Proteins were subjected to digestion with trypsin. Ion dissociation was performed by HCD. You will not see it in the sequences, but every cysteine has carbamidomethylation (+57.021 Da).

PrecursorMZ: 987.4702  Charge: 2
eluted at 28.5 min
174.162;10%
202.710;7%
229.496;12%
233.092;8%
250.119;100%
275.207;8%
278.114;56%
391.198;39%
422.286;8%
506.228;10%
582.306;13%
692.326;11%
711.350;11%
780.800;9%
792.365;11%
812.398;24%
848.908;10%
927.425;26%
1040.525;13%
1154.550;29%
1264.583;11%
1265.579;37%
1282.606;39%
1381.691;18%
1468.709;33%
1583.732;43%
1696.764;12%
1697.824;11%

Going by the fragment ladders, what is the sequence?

With a charge of 2+, the precursor at m/z 987.4702 amounts to 1972.926 Da as a neutral molecule.

Take water plus a proton (19.018) as the start and read the y series from the C-terminus:
y2 275.207: +256.189 = a gap consistent with K + K
y4 582.306: +307.099 = a gap consistent with C(+57.02) + F
y5 711.350: +129.044 = E
y6 812.398: +101.048 = T
y7 927.425: +115.027 = D
y9 1154.550: +227.125 = a gap consistent with A + R, or L/I + N, or Q + V
y10 1282.606: +128.056 = Q
y11 1381.691: +99.085 = V
y12 1468.709: +87.018 = S
y13 1583.732: +115.023 = D
MH+ exceeds the last y ion by 390.20, corresponding to an unassigned stretch

For the b series, read from the N-terminus and start from a proton (1.007):
b2 278.114: +277.107 = a gap consistent with N + Y
b3 391.198: +113.084 = L/I
b4 506.228: +115.030 = D
b(n) 692.326: +186.098 = a gap consistent with W, or S + V

What the steps support is [gap 277.107]LDSVQ[gap 227.125]DTE[gap 307.099][gap 256.189]; they leave the rest open. L stands for leucine or isoleucine, which have the same mass.

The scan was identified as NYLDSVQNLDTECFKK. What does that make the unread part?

277.107 = NY (calculated 277.106)
227.125 = NL (calculated 227.127)
307.099 = C[+57.0215]F (calculated 307.099)
256.189 = KK (calculated 256.190)
Peptide mass: 1972.920 Da (calculated).

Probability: 99%
Ion assignments: 250.119 -> a2, 275.207 -> y2, 278.114 -> b2, 391.198 -> b3, 506.228 -> b4, 582.306 -> y4, 692.326 -> b6, 711.350 -> y5, 792.365 -> y13++, 812.398 -> y6, 848.908 -> y14++, 927.425 -> y7, 1154.550 -> y9, 1265.579 -> y10-NH3, 1282.606 -> y10, 1381.691 -> y11, 1468.709 -> y12, 1583.732 -> y13